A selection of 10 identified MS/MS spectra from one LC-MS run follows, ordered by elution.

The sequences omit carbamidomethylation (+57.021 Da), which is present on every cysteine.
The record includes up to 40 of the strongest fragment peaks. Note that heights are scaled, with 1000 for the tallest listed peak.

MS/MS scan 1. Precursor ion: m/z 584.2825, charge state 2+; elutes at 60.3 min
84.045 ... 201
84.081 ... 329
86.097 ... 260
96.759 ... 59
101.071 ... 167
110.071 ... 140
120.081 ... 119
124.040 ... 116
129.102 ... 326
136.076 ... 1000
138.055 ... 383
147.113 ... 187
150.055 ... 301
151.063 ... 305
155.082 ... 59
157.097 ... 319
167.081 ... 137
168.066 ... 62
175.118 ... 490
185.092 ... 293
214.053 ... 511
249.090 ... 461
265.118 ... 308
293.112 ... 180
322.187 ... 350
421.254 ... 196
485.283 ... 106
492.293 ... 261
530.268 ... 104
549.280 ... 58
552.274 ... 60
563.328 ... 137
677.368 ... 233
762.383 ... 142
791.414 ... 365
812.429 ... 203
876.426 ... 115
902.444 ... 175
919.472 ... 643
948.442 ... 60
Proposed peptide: TM(ox)QNNAAVFR
How sure: secure
Bonds covered: 8 of 9; Source protein: Succinate dehydrogenase [ubiquinone] flavoprotein subunit, mitochondrial (TRIADDRAFT_38520, B3SD21); Observed mass: 1166.550 Da; Residues the ladder does not order: T1-M2
Peak identities: {"84.045": "imm(Q-NH3)", "101.071": "imm(Q)", "120.081": "imm(F)", "175.118": "y1", "185.092": "b2-CH4SO", "249.090": "b2", "322.187": "y2", "421.254": "y3", "492.293": "y4", "563.328": "y5", "677.368": "y6", "791.414": "y7", "902.444": "y8-NH3", "919.472": "y8"}

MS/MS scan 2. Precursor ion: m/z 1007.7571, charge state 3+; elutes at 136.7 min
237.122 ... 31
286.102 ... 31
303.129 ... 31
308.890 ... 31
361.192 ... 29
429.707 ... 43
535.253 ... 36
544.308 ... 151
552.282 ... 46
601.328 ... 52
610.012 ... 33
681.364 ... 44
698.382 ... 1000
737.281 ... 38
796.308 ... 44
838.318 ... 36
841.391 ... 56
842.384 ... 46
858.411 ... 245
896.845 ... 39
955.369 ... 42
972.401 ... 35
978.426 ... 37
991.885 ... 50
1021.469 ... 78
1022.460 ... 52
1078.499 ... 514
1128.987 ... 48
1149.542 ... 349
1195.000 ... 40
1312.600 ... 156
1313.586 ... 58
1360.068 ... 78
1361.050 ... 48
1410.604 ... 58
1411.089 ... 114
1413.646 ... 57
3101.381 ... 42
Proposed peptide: SNTGNCMLTSHCSGTTYAGYCPGPSNVK
How sure: probable
Bonds covered: 13 of 27; Source protein: Peptidase M15C domain-containing protein (TRIADDRAFT_64380, B3SC14); Observed mass: 3020.249 Da; Residues the ladder does not order: S1-N2, G4-M7, L8-S10, H11-T15, P24-K28
Peak identities: {"286.102": "b3-NH3", "303.129": "b3", "429.707": "y8 2+", "544.308": "y5", "601.328": "y6", "681.364": "y7-NH3", "698.382": "y7", "796.308": "b15-NH3 2+", "841.391": "y8-NH3", "858.411": "y8", "972.401": "b18 2+", "978.426": "y18 2+", "991.885": "b19-H2O 2+", "1021.469": "y9", "1078.499": "y10", "1128.987": "y21 2+", "1149.542": "y11", "1312.600": "y12", "1360.068": "y25 2+", "1410.604": "y26 2+", "1413.646": "y13"}

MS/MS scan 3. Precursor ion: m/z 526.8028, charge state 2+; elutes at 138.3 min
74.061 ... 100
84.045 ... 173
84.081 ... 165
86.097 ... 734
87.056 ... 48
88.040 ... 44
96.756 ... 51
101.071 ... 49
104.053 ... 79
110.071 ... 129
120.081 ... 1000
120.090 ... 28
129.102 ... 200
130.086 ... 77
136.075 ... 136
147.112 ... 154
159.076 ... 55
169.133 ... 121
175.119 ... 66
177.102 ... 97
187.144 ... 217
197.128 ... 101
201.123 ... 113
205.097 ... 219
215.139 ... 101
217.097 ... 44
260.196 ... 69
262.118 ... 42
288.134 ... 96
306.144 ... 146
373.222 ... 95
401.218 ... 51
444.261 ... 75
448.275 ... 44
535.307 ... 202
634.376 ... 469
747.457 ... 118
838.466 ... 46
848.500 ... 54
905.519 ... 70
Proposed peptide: FGTIVSSTIK
How sure: secure
Bonds covered: 8 of 9; Source protein: RRM domain-containing protein (TRIADDRAFT_63876, B3RVS7); Observed mass: 1051.591 Da; Residues the ladder does not order: S7-T8
Peak identities: {"74.061": "imm(T)", "84.081": "imm(K-NH3)", "86.097": "imm(L/I)", "120.081": "imm(F)", "129.102": "y1-H2O", "130.086": "y1-NH3", "147.112": "y1", "159.076": "internal GT", "177.102": "a2", "187.144": "internal TI-CO", "197.128": "internal TI-H2O", "205.097": "b2", "215.139": "internal TI", "260.196": "y2", "288.134": "b3-H2O", "306.144": "b3", "401.218": "b4-H2O", "444.261": "y9-H2O 2+", "448.275": "y4", "535.307": "y5", "634.376": "y6", "747.457": "y7", "848.500": "y8", "905.519": "y9"}

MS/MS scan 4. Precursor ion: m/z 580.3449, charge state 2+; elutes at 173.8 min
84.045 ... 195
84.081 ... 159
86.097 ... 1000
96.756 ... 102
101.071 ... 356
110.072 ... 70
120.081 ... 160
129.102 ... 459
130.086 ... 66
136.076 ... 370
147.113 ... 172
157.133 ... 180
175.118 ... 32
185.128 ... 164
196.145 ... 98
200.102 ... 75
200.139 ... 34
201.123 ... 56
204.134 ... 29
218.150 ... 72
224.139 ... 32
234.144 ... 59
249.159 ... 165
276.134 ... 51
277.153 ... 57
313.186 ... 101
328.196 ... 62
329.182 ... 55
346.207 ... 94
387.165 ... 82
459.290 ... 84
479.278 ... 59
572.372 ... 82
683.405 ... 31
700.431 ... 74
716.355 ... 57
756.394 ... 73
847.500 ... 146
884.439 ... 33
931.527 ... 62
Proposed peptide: IAQFQLIQAK
How sure: secure
Bonds covered: 8 of 9; Source protein: Isovaleryl-CoA dehydrogenase, mitochondrial (TRIADDRAFT_27663, B3S1J5); Observed mass: 1158.675 Da; Residues the ladder does not order: I1-A2
Peak identities: {"84.045": "imm(Q-NH3)", "84.081": "imm(K-NH3)", "86.097": "imm(L/I)", "101.071": "imm(Q)", "120.081": "imm(F)", "129.102": "y1-H2O", "130.086": "y1-NH3", "147.113": "y1", "157.133": "a2", "185.128": "b2", "200.102": "internal AQ", "200.139": "y2-H2O", "201.123": "y2-NH3", "218.150": "y2", "276.134": "internal QF", "313.186": "b3", "328.196": "y3-H2O", "329.182": "y3-NH3", "346.207": "y3", "459.290": "y4", "572.372": "y5", "683.405": "y6-NH3", "700.431": "y6", "847.500": "y7"}

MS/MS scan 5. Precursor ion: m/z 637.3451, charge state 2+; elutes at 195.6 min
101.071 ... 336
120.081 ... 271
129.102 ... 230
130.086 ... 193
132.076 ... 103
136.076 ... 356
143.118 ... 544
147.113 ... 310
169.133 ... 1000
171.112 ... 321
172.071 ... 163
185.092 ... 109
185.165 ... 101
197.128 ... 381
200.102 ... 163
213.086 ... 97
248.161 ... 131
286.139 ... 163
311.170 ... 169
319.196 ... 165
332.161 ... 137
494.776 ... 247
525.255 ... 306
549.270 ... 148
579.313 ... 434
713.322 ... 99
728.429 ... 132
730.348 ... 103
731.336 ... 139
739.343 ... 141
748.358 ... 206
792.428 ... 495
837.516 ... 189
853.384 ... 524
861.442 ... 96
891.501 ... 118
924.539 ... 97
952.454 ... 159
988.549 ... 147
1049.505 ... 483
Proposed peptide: GIDPVSLNM(ox)LAK
How sure: probable
Bonds covered: 5 of 11; Source protein: T-complex protein 1 subunit zeta (TRIADDRAFT_38421, B3SAN6); Observed mass: 1272.676 Da; Residues the ladder does not order: G1-I2, S6-A11
Peak identities: {"129.102": "y1-H2O", "130.086": "y1-NH3", "143.118": "a2", "147.113": "y1", "171.112": "b2", "286.139": "b3", "332.161": "internal M(ox)LA", "494.776": "y9 2+", "728.429": "y7-CH4SO", "792.428": "y7", "891.501": "y8", "988.549": "y9"}
Further peaks fit a co-eluting peptide: LGTNYAQLPVNCPYATK, charge 3, m/z 637.32; its peaks: y2 248.161, y3 319.196, b5 549.270, y5 579.313, y6 739.343, b7 748.358, y7 853.384, b8 861.442, y8 952.454, y9 1049.505

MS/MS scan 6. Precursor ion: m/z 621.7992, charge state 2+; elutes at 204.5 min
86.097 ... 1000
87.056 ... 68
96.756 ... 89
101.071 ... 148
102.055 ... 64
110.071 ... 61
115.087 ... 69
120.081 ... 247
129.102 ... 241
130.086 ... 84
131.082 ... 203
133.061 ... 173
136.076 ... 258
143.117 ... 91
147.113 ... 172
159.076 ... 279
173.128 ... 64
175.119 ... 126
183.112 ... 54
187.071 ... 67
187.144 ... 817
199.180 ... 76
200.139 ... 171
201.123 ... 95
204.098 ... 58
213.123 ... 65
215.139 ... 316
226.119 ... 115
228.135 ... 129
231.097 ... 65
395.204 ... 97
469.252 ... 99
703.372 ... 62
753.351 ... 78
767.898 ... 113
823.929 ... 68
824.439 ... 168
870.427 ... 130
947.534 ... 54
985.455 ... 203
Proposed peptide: SAVDGCAIFFR
How sure: secure
Bonds covered: 5 of 10; Source protein: poly(A)-specific ribonuclease (TRIADDRAFT_30062, B3S637); Observed mass: 1241.584 Da; Residues the ladder does not order: S1-A2, G5-I8
Peak identities: {"86.097": "imm(L/I)", "120.081": "imm(F)", "131.082": "a2", "159.076": "b2", "175.119": "y1", "469.252": "y3", "870.427": "y7", "985.455": "y8"}

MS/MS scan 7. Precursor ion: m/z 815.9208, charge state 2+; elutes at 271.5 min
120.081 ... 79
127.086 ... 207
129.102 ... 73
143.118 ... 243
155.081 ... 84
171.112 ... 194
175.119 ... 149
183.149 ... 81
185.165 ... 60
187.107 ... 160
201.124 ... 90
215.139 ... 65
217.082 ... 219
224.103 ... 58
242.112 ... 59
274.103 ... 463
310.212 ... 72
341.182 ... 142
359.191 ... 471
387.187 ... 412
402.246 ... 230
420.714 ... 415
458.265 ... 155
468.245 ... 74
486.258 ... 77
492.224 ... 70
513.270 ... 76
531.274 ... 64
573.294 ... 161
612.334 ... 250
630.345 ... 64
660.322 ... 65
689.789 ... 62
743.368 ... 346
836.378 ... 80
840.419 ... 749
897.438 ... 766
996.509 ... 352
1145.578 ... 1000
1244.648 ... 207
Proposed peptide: SEGIVPLVCALACNK
How sure: probable
Bonds covered: 6 of 14; Source protein: Ran-GTPase activating protein 1 C-terminal domain-containing protein (TRIADDRAFT_56415, B3RY26); Observed mass: 1629.827 Da; Residues the ladder does not order: S1-E2, P6-V8, C9-L11, A12-K15
Peak identities: {"129.102": "y1-H2O", "217.082": "b2", "274.103": "b3", "310.212": "internal IVP", "359.191": "a4", "387.187": "b4", "468.245": "b5-H2O", "486.258": "b5", "492.224": "y4", "573.294": "y10 2+", "836.378": "y7", "1145.578": "y10", "1244.648": "y11"}

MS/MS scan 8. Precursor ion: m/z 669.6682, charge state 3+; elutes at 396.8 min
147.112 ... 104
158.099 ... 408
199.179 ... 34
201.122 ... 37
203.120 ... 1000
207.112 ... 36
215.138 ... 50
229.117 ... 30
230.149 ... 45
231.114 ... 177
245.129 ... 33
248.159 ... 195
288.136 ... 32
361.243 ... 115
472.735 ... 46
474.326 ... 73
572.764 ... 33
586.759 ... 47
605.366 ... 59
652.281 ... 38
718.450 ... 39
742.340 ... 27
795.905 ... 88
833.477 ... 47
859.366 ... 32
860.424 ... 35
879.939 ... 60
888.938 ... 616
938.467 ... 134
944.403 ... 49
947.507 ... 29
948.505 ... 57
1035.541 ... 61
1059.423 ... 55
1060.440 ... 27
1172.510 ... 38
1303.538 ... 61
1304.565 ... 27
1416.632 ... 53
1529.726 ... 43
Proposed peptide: MVGEGRDNLSDDIMLLTK
How sure: secure
Bonds covered: 14 of 17; Source protein: Dyp-type peroxidase (TRIADDRAFT_20245, B3RLX2); Observed mass: 2005.983 Da; Residues the ladder does not order: G5-N8
Peak identities: {"147.112": "y1", "201.122": "internal LS", "203.120": "a2", "215.138": "internal LT", "229.117": "internal DI", "230.149": "y2-H2O", "231.114": "b2", "245.129": "internal IM", "248.159": "y2", "288.136": "b3", "361.243": "y3", "474.326": "y4", "605.366": "y5", "718.450": "y6", "795.905": "y14 2+", "833.477": "y7", "859.366": "b8", "860.424": "y15 2+", "879.939": "y16-H2O 2+", "888.938": "y16 2+", "938.467": "y17 2+", "948.505": "y8", "1035.541": "y9"}

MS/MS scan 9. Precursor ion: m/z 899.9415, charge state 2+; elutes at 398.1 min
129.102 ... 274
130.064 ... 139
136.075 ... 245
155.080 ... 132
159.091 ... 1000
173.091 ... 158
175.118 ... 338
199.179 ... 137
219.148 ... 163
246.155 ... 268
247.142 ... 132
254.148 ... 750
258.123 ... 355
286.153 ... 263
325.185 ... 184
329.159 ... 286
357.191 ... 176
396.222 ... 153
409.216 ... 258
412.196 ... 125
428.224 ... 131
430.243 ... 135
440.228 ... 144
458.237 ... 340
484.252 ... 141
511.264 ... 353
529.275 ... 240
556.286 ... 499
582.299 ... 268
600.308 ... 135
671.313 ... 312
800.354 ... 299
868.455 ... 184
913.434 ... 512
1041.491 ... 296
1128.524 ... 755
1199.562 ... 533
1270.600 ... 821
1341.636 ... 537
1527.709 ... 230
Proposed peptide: ATVWAAASQLEDFYAR
How sure: secure
Bonds covered: 14 of 15; Source protein: Aminopeptidase (TRIADDRAFT_63982, B3S0G5); Observed mass: 1797.868 Da; Residues the ladder does not order: A1-T2
Peak identities: {"136.075": "imm(Y)", "155.080": "b2-H2O", "159.091": "imm(W)", "173.091": "b2", "175.118": "y1", "246.155": "y2", "254.148": "b3-H2O", "258.123": "internal WA", "286.153": "internal VW", "329.159": "internal WAA", "357.191": "internal VWA", "409.216": "y3", "428.224": "internal VWAA", "430.243": "a4", "440.228": "b4-H2O", "458.237": "b4", "511.264": "b5-H2O", "529.275": "b5", "556.286": "y4", "582.299": "b6-H2O", "600.308": "b6", "671.313": "y5", "800.354": "y6", "913.434": "y7", "1041.491": "y8", "1128.524": "y9", "1199.562": "y10", "1270.600": "y11", "1341.636": "y12", "1527.709": "y13"}

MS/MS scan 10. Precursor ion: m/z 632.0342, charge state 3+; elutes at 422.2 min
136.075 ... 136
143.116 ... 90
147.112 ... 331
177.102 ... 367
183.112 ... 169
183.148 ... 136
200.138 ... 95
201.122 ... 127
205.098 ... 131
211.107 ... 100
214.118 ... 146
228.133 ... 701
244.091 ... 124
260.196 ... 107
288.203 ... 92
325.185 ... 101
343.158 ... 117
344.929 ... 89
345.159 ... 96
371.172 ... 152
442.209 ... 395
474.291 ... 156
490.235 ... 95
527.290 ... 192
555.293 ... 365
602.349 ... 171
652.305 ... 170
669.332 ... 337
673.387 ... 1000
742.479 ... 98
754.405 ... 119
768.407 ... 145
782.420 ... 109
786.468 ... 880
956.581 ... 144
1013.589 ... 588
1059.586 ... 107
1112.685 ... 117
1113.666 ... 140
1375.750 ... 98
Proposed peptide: LNPICAIVGGILAQDVIK
How sure: secure
Bonds covered: 12 of 17; Source protein: THIF-type NAD/FAD binding fold domain-containing protein (TRIADDRAFT_51819, B3RKZ2); Observed mass: 1893.081 Da; Residues the ladder does not order: L1-N2, I4-A6, G10-I11, D15-V16
Peak identities: {"147.112": "y1", "200.138": "a2", "211.107": "b2-NH3", "214.118": "internal VGG", "228.133": "b2", "244.091": "internal QD", "260.196": "y2", "325.185": "b3", "343.158": "internal QDV", "345.159": "internal ICA", "371.172": "internal PIC", "442.209": "internal PICA", "474.291": "y4", "555.293": "internal PICAI", "602.349": "y5", "652.305": "b6-NH3", "669.332": "b6", "673.387": "y6", "782.420": "b7", "786.468": "y7", "956.581": "y9", "1013.589": "y10"}

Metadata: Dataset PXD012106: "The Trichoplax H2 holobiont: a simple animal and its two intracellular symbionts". The sample comes from Trichoplax sp. H2. The sample: material: whole animals. Peptides were produced with trypsin as the protease. Fragmentation was carried out by HCD, with Q Exactive as the instrument.